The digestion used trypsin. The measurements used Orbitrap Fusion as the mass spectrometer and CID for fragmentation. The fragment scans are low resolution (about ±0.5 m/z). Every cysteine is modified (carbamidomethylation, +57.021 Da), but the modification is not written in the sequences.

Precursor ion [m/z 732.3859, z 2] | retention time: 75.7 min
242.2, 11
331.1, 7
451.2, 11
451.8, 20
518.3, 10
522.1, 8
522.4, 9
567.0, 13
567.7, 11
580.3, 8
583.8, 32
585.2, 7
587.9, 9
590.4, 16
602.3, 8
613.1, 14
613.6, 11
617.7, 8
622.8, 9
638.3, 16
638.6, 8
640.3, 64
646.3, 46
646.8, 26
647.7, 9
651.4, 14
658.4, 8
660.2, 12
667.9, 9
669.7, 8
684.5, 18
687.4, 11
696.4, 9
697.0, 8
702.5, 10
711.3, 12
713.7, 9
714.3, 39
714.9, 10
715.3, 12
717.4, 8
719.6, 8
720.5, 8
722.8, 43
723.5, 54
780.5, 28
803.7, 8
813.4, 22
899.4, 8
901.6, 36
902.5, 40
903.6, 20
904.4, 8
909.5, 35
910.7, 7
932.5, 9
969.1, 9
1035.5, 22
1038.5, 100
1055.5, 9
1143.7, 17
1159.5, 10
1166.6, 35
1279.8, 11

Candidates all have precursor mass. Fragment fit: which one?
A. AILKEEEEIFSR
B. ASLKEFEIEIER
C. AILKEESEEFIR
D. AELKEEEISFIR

Option A.

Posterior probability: 0.99
Fragment assignments: {"y4": 522.4, "y9²⁺": 583.8, "y10²⁺": 640.3, "y5": 651.4, "b6": 684.5, "y11²⁺": 697.0, "prec-H2O²⁺": 723.5, "y6": 780.5, "b7": 813.4, "y7": 909.5, "y7 isotope": 910.7, "y8": 1038.5, "y9": 1166.6, "y10": 1279.8}